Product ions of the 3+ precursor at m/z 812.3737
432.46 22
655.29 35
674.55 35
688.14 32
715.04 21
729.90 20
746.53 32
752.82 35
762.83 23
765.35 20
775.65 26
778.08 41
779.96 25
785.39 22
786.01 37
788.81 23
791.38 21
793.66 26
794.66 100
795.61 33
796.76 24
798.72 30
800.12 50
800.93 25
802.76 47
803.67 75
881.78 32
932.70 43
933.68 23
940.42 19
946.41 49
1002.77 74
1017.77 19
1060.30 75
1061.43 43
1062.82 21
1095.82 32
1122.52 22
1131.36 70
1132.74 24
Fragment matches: 432.46 (y4), 674.55 (y6), 688.14 (b13^2), 746.53 (b7), 752.82 (b14^2), 803.67 (y7), 881.78 (b16^2), 932.70 (y8), 933.68 (y8 M+1), 1002.77 (b18^2), 1060.30 (y19^2 or b19^2), 1095.82 (b20^2), 1131.36 (b21^2), 1132.74 (y10)
Ranked matches:
- NTTGDKELDESLAEEEEIDAAR (confidence 99%)
Molecular formula: C98H159N27O45 | Theoretical neutral mass: 2434.0983 Da | Precursor mass error: +0.4 ppm | Matched intensity: 42% | Bond coverage: 9 of 21 | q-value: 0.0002 | Measured neutral mass: 2434.099 Da

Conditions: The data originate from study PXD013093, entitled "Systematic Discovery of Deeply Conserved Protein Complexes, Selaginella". Material from Selaginella moellendorffii was analysed. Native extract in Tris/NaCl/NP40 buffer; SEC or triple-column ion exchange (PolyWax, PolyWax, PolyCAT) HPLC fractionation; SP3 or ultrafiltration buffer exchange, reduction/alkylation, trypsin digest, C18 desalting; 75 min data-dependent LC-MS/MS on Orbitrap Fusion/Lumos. Sample conditions: run type: fraction series; material: green tissue; extract: native protein extract, size exclusion chromatography; fraction: SEC fraction 06. Proteins were subjected to digestion with trypsin. These spectra were measured on Orbitrap Fusion Lumos. Fragment m/z values are accurate only to about 0.5.